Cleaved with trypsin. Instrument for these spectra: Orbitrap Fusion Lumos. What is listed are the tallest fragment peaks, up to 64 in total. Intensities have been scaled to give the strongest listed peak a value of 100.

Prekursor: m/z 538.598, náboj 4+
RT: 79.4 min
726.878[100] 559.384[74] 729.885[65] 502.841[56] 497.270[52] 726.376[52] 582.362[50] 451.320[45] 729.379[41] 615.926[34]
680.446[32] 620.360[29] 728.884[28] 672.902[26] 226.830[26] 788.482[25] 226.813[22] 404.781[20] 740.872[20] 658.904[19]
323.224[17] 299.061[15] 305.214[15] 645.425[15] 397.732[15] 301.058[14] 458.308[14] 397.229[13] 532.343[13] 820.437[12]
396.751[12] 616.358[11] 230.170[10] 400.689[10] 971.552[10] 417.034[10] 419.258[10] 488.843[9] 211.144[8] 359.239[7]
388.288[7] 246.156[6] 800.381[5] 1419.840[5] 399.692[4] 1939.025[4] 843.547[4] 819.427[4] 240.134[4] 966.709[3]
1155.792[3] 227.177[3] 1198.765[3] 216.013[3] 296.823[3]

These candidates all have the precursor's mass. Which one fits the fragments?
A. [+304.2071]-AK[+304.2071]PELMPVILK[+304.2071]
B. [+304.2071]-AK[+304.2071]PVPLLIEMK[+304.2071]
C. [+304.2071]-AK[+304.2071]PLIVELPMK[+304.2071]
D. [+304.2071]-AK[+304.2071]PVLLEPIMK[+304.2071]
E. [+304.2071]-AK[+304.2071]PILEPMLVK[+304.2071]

Answer: D ([+304.2071]-AK[+304.2071]PVLLEPIMK[+304.2071]). The number of matched b and y ions is 2 for A, 4 for B, 6 for C, 8 for D and 2 for E.

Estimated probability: 99%
Fragment annotation:
cleaved tag	305.214
y4²⁺	396.751
b2²⁺	404.781
y1	451.320
b4²⁺	502.841
b5²⁺	559.384
y2	582.362
b6²⁺	615.926
b7²⁺	680.446